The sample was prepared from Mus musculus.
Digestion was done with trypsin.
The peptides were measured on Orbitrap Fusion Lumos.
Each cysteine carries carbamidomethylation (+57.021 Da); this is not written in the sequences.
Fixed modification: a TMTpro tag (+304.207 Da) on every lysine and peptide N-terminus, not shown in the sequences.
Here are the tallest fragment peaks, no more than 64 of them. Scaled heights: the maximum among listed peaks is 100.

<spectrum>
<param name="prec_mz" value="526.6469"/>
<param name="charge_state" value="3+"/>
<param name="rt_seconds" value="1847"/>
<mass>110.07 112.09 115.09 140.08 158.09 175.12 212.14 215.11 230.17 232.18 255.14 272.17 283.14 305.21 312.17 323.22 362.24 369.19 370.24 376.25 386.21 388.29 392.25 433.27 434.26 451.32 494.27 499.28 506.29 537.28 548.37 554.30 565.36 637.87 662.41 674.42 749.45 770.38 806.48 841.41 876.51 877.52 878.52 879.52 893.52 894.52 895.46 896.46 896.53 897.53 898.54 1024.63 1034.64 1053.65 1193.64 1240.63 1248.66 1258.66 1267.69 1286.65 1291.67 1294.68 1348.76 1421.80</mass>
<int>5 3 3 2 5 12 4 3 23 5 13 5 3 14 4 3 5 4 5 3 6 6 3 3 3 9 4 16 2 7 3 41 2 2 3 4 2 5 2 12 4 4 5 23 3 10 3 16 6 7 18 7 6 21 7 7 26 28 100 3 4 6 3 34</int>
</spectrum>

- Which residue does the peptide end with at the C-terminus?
  Arginine, R.

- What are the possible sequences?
  KASEPAGGPR - firm

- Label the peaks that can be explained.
  554.30 y6, 305.21 intact tag, 255.14 y2-NH3, 175.12 y1, 841.41 y9, 537.28 y6-NH3, 1024.63 b4, 386.21 y4, 272.17 y2, 158.09 y1-NH3, 770.38 y8, 312.17 y3-NH3, 369.19 y4-NH3, 112.09 imm. R-NH3

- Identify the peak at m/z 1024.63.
  m/z 1024.63 corresponds to b4, i.e. the first 4 residues (KASE), charge 1+.